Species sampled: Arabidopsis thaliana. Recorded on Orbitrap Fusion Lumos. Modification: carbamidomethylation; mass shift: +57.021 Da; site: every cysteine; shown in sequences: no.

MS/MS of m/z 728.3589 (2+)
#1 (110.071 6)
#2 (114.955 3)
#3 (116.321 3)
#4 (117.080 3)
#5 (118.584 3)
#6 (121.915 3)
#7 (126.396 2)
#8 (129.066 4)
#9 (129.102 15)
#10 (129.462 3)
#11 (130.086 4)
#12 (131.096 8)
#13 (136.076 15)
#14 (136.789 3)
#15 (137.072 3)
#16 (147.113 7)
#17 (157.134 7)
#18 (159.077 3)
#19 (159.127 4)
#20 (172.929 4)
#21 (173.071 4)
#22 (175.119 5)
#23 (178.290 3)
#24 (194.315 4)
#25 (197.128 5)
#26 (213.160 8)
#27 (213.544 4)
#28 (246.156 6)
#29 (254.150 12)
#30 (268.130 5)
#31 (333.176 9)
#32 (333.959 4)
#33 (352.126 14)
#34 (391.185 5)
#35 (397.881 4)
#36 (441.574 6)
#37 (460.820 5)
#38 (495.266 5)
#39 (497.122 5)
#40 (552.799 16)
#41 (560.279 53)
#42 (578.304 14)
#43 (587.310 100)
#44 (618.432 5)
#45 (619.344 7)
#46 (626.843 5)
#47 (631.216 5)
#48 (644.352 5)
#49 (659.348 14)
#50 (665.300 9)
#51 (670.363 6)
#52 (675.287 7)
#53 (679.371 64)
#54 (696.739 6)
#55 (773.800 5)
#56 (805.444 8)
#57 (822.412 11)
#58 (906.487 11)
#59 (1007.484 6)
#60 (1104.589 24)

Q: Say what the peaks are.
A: 147.113 -> y1, 333.176 -> y3, 619.344 -> y6, 805.444 -> y8, 906.487 -> y9, 1104.589 -> y11, 552.799 -> y11^2, 352.126 -> b3, 129.102 -> y1-H2O, 130.086 -> y1-NH3, 495.266 -> y10-H2O^2, 587.310 -> y12-H3PO4^2, 254.150 -> b3-H3PO4, 157.134 -> a2, 679.371 -> precursor-H3PO4^2, 159.077 -> int AS

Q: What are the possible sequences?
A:
- ALS[Phospho]PTTSVASKGEK (very strong, 99%)

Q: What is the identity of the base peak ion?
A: That peak, m/z 587.310, is y12-H3PO4^2: the last 12 residues (SPTTSVASKGEK), charge 2+ after loss of phosphoric acid.

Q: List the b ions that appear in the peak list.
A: b3.

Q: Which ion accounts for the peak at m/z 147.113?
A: m/z 147.113, ion y1, the last residue (K), charge 1+.